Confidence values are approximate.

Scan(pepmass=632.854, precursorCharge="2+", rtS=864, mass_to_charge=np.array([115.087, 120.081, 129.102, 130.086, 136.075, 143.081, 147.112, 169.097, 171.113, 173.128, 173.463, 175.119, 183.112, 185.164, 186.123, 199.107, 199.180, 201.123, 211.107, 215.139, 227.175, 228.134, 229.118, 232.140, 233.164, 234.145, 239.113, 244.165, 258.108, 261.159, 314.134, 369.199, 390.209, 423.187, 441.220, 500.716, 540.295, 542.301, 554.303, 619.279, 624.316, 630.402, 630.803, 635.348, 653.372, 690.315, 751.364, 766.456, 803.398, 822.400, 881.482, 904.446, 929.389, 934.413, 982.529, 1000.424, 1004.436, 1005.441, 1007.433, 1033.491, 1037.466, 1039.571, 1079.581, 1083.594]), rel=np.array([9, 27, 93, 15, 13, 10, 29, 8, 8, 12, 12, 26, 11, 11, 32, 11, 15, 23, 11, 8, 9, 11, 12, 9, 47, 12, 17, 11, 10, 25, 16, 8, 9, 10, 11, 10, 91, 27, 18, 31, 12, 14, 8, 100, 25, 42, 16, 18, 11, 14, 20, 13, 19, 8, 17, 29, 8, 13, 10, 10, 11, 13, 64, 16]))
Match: GKPTDIVLHER - very high, 99%
Mods: none | Formula: C55H93N17O17 | Monoisotopic mass: 1263.6935 Da | Cleavages seen: 8 of 10 | Precursor neutral mass: 1263.693 Da | Stretches of unproven order: G1-K2, H9-E10
Assigned peaks:
ion	m/z
y9++	540.30
y9	1079.58
b2	186.12
y1	175.12
y5	653.37
y7	881.48
y6	766.46
y4	554.30
y8	982.53
int(PTD)	314.13
y3	441.22
b2-NH3	169.10

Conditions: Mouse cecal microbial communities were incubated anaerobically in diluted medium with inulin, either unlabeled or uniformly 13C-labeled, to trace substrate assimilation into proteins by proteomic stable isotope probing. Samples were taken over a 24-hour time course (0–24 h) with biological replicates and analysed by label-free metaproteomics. Digestion protease: trypsin. MS instrument: Orbitrap Fusion | fragmentation: HCD.